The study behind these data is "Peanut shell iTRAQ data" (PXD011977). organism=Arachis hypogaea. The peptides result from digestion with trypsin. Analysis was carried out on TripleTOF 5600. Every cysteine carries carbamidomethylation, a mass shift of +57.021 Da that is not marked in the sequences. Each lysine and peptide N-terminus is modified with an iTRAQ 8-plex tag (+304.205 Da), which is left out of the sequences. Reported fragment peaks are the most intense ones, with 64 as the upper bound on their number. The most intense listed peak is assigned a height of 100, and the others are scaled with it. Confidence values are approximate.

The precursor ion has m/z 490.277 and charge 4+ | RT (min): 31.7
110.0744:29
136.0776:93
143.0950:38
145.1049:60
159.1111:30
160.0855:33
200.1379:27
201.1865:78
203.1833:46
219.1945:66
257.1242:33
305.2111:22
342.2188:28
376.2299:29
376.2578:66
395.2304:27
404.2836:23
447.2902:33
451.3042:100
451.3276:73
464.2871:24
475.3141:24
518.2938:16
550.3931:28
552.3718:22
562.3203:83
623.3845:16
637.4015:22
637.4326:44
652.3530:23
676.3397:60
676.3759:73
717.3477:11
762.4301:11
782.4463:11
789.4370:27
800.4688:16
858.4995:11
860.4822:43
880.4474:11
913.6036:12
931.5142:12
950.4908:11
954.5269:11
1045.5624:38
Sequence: AADNIAANLYSVK (very high, 99%)
Formula: C73[13C]14H144N22[15N]2O26; Intensity explained: 26%; Bonds covered: 8 of 12; Measured neutral mass: 1957.079 Da
Peaks accounted for:
m/z 136.0776: immonium Y
m/z 257.1242: int. AAN
m/z 447.2902: b2
m/z 550.3931: y2
m/z 562.3203: b3
m/z 789.4370: b5
m/z 800.4688: y4
m/z 860.4822: b6
m/z 931.5142: b7
m/z 1045.5624: b8